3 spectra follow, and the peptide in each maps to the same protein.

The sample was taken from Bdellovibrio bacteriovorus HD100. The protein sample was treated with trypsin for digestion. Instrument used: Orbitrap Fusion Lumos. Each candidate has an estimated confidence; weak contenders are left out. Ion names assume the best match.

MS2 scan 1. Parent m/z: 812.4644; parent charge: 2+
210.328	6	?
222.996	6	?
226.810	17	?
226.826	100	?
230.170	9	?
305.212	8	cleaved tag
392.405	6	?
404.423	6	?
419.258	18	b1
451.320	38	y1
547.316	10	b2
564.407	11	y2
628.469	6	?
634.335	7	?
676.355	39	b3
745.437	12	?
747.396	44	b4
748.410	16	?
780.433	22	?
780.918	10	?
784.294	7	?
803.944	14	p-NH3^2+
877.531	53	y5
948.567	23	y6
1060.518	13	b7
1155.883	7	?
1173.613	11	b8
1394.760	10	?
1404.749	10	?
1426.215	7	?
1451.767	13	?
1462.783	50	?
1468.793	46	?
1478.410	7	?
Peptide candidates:
  [+304.2071]-NQEAPSELK[+304.2071] - very strong, 99%

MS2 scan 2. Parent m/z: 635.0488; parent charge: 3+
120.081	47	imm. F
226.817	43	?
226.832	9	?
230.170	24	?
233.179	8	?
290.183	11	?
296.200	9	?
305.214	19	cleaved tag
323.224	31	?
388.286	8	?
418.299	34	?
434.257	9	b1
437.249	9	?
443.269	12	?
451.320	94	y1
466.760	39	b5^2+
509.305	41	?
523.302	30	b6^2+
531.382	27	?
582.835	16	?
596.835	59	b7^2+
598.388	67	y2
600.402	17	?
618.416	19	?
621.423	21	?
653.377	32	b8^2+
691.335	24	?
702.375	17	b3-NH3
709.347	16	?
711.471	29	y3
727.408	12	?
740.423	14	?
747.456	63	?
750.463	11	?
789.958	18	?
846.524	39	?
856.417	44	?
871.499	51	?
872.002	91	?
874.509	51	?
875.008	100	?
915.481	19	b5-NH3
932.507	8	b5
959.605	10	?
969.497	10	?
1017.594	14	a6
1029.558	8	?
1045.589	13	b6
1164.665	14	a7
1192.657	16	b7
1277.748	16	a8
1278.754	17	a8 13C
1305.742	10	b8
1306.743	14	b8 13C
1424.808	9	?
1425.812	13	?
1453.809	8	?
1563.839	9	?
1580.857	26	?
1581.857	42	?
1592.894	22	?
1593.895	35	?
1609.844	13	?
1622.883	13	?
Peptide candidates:
  [+304.2071]-EREVNLFLFK[+304.2071] - very strong, 99%

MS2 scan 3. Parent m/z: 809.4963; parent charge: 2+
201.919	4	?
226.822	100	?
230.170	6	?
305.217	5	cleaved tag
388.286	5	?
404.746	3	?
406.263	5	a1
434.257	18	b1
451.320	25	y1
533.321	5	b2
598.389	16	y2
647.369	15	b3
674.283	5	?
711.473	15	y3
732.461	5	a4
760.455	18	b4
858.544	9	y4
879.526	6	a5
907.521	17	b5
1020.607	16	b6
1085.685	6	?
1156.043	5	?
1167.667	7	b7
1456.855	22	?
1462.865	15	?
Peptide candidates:
  [+304.2071]-EVNLFLFK[+304.2071] - very strong, 99%

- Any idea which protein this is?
  Lipoprotein (Bd0415, Q6MQP5).

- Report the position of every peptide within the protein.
  EREVNLFLFK (186-195), EVNLFLFK (188-195), NQEAPSELK (196-204).

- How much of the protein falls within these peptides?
  Sequence coverage: 19/356 residues, 5%.